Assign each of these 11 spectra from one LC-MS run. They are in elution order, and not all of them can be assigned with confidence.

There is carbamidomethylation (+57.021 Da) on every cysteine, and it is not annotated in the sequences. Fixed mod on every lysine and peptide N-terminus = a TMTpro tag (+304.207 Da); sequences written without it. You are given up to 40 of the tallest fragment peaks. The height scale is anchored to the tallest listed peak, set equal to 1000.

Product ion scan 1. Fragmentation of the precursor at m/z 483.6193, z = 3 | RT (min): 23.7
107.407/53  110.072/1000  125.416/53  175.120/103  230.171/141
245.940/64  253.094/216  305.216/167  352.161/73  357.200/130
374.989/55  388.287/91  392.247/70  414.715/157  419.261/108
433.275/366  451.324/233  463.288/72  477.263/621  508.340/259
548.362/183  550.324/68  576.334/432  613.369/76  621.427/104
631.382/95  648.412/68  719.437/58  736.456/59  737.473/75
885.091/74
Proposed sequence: GDVHDIGK [0.95]
Annotation: {"imm(H)": 110.072, "b2+": 477.263, "b3+": 576.334, "y2+": 508.340, "y1+": 451.324, "int HD": 253.094, "intact tag": 305.216, "b5++": 414.715, "b4++": 357.200, "y3+": 621.427, "int DVH": 352.161, "y4+": 736.456}

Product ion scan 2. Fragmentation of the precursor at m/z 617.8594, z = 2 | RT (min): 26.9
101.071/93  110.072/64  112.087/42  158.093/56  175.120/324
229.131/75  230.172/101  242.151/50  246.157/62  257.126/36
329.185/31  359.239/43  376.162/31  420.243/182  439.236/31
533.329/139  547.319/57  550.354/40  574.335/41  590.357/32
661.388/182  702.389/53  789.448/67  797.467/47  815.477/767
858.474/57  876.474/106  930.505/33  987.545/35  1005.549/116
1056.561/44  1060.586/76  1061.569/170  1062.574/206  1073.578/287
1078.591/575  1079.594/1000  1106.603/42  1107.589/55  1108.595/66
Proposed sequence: DLQQSIAR [0.99]
Annotation: {"y7+": 815.477, "y1+": 175.120, "b1+": 420.243, "b3+": 661.388, "b2+": 533.329, "b5+": 876.474, "imm(Q)": 101.071, "b7+": 1060.586, "y2-NH3+": 229.131, "b4+": 789.448, "y2+": 246.157, "b5-H2O+": 858.474, "y1-NH3+": 158.093, "y6+": 702.389, "int LQ": 242.151, "y7-H2O+": 797.467, "y3+": 359.239, "imm(R-NH3)": 112.087, "y5+": 574.335, "int QQ": 257.126, "int QSI": 329.185}

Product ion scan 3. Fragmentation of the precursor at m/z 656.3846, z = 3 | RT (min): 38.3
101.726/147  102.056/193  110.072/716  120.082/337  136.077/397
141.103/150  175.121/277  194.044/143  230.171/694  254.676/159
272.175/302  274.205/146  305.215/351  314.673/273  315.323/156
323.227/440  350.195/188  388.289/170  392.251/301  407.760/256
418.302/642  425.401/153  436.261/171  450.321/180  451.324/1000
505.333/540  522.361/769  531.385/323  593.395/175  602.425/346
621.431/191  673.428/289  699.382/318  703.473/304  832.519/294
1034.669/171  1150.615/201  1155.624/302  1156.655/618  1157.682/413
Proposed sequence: LLATEQEDAAVAK [0.99]
Annotation: {"y1+": 451.324, "y2+": 522.361, "b1+": 418.302, "y2-NH3+": 505.333, "intact tag": 305.215, "b3+": 602.425, "b2+": 531.385, "b4+": 703.473, "b5+": 832.519, "imm(E)": 102.056, "y3+": 621.431}

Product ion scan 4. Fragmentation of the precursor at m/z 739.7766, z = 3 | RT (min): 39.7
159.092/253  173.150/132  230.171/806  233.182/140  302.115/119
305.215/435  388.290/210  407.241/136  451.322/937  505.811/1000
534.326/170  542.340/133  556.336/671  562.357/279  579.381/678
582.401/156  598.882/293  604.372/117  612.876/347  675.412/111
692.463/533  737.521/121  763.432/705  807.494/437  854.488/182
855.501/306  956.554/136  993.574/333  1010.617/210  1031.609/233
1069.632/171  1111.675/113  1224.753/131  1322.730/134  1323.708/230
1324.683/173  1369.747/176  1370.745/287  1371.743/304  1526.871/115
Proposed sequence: KSADTLWDIQK [0.99]
Annotation: {"b4++": 505.811, "y1+": 451.322, "b8++": 763.432, "y2+": 579.381, "b5++": 556.336, "y3+": 692.463, "y4+": 807.494, "intact tag": 305.215, "b6++": 612.876, "y5+": 993.574, "y2-NH3+": 562.357, "imm(W)": 159.092, "b4+": 1010.617, "y8+": 1322.730, "b6+": 1224.753, "b1+": 737.521, "int WD": 302.115, "b6-NH3++": 604.372, "b5+": 1111.675}

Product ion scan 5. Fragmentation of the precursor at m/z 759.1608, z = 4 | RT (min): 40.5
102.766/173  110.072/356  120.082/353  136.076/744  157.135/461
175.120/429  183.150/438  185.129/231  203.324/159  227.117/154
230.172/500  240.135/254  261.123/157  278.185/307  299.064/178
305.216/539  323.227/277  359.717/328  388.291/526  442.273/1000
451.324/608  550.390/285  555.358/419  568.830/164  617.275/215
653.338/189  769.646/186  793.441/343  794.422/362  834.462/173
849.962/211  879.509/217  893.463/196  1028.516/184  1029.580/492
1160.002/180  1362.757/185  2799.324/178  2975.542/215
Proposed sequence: HIYFITGETKDQVANSAFVER [0.70]
Annotation: {"b1+": 442.273, "imm(Y)": 136.076, "intact tag": 305.216, "y1+": 175.120, "b2+": 555.358, "imm(H)": 110.072, "imm(F)": 120.082, "b3++": 359.717, "b2++": 278.185, "y8+": 893.463, "y12++": 834.462, "b7++": 568.830}

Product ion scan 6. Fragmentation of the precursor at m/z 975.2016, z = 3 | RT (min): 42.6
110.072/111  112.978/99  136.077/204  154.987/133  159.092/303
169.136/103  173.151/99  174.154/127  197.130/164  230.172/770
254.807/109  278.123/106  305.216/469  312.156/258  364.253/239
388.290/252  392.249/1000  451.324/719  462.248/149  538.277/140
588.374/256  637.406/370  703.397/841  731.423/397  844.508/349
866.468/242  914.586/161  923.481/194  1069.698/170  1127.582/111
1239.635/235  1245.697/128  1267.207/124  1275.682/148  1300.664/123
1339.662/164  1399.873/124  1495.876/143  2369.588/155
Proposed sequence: SPVDYGTSAGVWSQDKWK [0.99]
Annotation: {"b1+": 392.249, "b4+": 703.397, "y1+": 451.324, "intact tag": 305.216, "y2+": 637.406, "imm(W)": 159.092, "int PVD": 312.156, "b3+": 588.374, "b5+": 866.468, "a1+": 364.253, "b10+": 1239.635, "imm(Y)": 136.077, "b6+": 923.481, "y3+": 1069.698, "int PV": 197.130, "int PV-CO": 169.136}

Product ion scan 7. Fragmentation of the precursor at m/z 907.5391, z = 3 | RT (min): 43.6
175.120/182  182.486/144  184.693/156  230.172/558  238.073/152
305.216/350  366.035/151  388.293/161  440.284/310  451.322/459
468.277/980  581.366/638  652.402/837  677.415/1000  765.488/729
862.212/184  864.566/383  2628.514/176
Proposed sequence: YIAIVSTTVETKEPEK [0.90]
Annotation: {"y3+": 677.415, "b1+": 468.277, "b3+": 652.402, "b4+": 765.488, "b2+": 581.366, "y1+": 451.322, "b5+": 864.566, "intact tag": 305.216, "a1+": 440.284}

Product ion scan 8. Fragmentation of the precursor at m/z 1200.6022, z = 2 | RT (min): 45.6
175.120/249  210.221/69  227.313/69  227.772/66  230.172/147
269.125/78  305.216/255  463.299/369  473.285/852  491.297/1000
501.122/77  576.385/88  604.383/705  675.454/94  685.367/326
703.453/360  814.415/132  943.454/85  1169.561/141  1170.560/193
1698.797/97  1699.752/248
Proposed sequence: WIVPGGGMEPEEEPDGAAVR [0.90]
Annotation: {"b1+": 491.297, "y5+": 473.285, "b2+": 604.383, "a1+": 463.299, "b3+": 703.453, "y7+": 685.367, "intact tag": 305.216, "y1+": 175.120, "y11+ isotope": 1170.560, "y11+": 1169.561, "y8+": 814.415, "a3+": 675.454, "a2+": 576.385, "y9+": 943.454, "int PGGG": 269.125}

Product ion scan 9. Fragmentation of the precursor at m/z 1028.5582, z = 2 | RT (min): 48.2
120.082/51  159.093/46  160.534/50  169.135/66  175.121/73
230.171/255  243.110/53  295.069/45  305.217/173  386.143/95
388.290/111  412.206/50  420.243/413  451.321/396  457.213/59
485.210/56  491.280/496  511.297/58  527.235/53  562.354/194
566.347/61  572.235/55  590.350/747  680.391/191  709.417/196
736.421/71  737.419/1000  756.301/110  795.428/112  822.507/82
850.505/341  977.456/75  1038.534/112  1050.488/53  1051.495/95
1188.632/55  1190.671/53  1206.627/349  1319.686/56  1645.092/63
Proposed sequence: DAVFIPAGWDNDK [0.99]
Annotation: {"b4+": 737.419, "b3+": 590.350, "b2+": 491.280, "b1+": 420.243, "y1+": 451.321, "y8+": 1206.627, "b5+": 850.505, "a3+": 562.354, "y3+": 680.391, "intact tag": 305.217, "y4+": 795.428, "y6+": 1038.534, "a5+": 822.507, "y2+": 566.347, "y9+": 1319.686, "imm(F)": 120.082, "imm(W)": 159.093}

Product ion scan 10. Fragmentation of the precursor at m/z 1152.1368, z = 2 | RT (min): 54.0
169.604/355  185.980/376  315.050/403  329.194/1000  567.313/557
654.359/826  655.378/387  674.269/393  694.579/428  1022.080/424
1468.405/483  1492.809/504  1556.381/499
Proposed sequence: FDTGSGPAVLTSLVPVEPGR [0.60]
Annotation: {"y3+": 329.194, "y6+": 654.359, "b2+": 567.313}

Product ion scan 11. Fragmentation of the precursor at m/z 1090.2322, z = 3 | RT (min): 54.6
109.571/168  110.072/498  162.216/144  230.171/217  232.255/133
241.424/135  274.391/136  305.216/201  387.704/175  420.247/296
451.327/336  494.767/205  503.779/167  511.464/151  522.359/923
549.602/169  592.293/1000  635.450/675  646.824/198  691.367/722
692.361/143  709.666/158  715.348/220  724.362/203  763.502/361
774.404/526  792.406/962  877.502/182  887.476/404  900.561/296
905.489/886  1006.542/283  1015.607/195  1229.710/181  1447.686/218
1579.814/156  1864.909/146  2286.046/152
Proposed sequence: DGDVTITNDGATILSMMDVDHQIAK [0.90]
Annotation: {"b3+": 592.293, "b5+": 792.406, "y2+": 522.359, "b6+": 905.489, "b4+": 691.367, "y3+": 635.450, "b5-H2O+": 774.404, "imm(H)": 110.072, "b6-H2O+": 887.476, "y4+": 763.502, "y1+": 451.327, "b1+": 420.247, "y5+": 900.561, "b7+": 1006.542, "b12-NH3+": 1447.686, "intact tag": 305.216, "a6+": 877.502}

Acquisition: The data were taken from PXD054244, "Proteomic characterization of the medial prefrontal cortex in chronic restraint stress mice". The sample analysed here came from Mus musculus. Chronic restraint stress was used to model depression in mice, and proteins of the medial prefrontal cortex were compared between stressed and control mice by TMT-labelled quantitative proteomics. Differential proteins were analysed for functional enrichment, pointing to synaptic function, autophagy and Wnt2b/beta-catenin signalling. Sample conditions: material: medial prefrontal cortex. Digestion protease: trypsin. Acquired on Orbitrap Fusion Lumos.